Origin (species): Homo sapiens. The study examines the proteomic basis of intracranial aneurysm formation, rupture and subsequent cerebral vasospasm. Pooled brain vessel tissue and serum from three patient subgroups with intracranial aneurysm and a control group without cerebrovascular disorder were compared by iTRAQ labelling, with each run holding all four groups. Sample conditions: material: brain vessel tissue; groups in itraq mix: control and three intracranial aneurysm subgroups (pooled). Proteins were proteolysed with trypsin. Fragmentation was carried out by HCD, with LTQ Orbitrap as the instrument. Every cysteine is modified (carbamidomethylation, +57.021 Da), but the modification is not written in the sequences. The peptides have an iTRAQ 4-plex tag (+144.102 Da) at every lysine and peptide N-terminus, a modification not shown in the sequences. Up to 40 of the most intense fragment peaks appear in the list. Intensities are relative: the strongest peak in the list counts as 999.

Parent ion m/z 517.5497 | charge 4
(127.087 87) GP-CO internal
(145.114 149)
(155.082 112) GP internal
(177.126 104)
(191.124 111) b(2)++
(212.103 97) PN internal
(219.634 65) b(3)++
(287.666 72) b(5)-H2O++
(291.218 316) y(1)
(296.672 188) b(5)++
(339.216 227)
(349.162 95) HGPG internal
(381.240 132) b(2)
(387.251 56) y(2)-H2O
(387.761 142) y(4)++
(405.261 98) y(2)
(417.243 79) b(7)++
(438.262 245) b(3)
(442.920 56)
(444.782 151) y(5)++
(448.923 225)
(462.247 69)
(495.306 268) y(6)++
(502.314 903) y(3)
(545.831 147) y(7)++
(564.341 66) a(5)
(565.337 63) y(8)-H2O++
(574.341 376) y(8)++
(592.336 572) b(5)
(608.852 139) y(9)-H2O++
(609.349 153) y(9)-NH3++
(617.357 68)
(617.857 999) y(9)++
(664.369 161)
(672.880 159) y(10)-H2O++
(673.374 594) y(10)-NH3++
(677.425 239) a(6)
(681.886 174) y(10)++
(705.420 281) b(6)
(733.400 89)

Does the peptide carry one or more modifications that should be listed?
No, there is none to report.

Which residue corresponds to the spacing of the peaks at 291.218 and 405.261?
Observed 114.043, residue mass 114.043, matched to asparagine (N).

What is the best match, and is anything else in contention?
VHGPGIQSGTTNKPNK
Estimated probability: 99%